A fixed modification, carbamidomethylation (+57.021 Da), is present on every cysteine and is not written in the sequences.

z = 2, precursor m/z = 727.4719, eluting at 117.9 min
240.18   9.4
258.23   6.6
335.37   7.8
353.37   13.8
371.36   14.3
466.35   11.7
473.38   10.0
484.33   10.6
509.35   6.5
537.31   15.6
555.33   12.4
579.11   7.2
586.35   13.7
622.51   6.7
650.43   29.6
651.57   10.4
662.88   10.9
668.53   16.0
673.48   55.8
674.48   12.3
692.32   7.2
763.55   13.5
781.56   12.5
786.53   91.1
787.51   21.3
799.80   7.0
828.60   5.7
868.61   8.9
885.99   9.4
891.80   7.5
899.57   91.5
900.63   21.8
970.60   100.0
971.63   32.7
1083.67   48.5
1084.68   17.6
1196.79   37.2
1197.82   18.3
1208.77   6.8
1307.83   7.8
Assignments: 970.60 y9, 899.57 y8, 786.53 y7, 673.48 y6, 1083.67 y10, 1196.79 y11, 971.63 y9 iso1, 650.43 b6-H2O, 900.63 y8 iso1, 787.51 y7 iso1, 1197.82 y11 iso1, 1084.68 y10 iso1, 668.53 b6, 537.31 b5-H2O, 371.36 b3, 353.37 b3-H2O, 586.35 y5, 763.55 b7-H2O, 781.56 b7, 555.33 b5, 674.48 y6 iso1, 466.35 b4-H2O, 662.88 y12++, 484.33 b4, 651.57 b6-H2O iso1, 473.38 y4, 240.18 b2-H2O, 868.61 b8, 1208.77 b11, 258.23 b2
Ranked matches:
* EKLLAILSLNIVK: firm
Modifications: none
Formula: C68H124N16O18
Explained intensity: 91%
Cleavages seen: 10 of 12
Stretches of unproven order: N10-I11, V12-K13

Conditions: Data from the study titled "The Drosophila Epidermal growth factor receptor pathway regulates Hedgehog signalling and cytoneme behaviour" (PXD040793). Species sampled: Drosophila melanogaster. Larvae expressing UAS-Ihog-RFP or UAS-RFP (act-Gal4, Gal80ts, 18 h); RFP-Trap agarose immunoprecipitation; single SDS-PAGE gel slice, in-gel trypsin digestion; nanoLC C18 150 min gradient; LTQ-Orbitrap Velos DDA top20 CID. The sample: material: whole larvae; genotype: act-Gal4, Gal80ts > UAS-Ihog-RFP; treatment: RFP-Trap pull-down of Ihog-RFP; time: 18 h transgene expression; extract: RFP-Trap immunoprecipitate. Protease for the digest: trypsin. Spectra from LTQ Orbitrap Velos, fragmentation method CID. The fragment scans are low resolution (about ±0.5 m/z).